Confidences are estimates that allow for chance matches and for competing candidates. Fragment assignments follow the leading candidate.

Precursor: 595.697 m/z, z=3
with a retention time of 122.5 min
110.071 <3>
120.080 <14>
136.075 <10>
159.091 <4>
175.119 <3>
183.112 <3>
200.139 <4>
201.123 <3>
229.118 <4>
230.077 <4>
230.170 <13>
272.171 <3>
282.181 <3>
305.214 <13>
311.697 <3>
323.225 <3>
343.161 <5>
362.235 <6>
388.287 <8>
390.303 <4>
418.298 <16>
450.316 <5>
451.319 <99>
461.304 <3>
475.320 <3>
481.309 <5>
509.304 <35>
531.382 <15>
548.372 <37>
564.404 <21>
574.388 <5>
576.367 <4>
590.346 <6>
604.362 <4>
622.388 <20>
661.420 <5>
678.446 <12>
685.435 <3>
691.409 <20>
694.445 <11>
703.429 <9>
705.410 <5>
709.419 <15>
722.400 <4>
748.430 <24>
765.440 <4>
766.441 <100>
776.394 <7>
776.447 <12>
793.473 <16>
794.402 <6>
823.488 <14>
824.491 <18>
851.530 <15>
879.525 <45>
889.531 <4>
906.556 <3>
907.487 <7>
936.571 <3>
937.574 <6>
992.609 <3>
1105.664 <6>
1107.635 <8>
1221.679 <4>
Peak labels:
451.319  y1
564.404  y2
678.446  y3
793.473  y4
906.556  y5
362.235  b1
509.304  b2
622.388  b3
709.419  b4
766.441  b5
879.525  b6
992.609  b7
1107.635  b8
1221.679  b9
661.420  y3-NH3
776.447  y4-NH3
889.531  y5-NH3
691.409  b4-H2O
748.430  b5-H2O
481.309  a2
851.530  a6
183.112  int LS-H2O
201.123  int LS
229.118  int LD
230.077  int DN
343.161  int LDN
120.080  immonium F
305.214  intact tag
Best candidate: [TMTpro]-GFLSGLLDNIK[TMTpro] (99%)
Molecular formula: C70[13C]14H139N15[15N]4O22
Calculated monoisotopic mass: 1784.0693 Da
Explained intensity: 66%
Bonds covered: 10 of 10
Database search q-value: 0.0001
Protein's organism: Mus musculus
Neutral mass: 1784.069 Da
Order taken from the database: none

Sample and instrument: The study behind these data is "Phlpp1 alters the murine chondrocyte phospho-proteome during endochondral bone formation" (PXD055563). Biological source: Mus musculus. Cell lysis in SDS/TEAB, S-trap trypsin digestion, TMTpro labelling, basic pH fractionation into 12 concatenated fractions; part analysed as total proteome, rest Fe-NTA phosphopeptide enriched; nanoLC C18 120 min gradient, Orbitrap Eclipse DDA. Sample conditions: material: chondrocytes; extract: total protein (unenriched); fraction: 12. The peptides result from digestion with trypsin.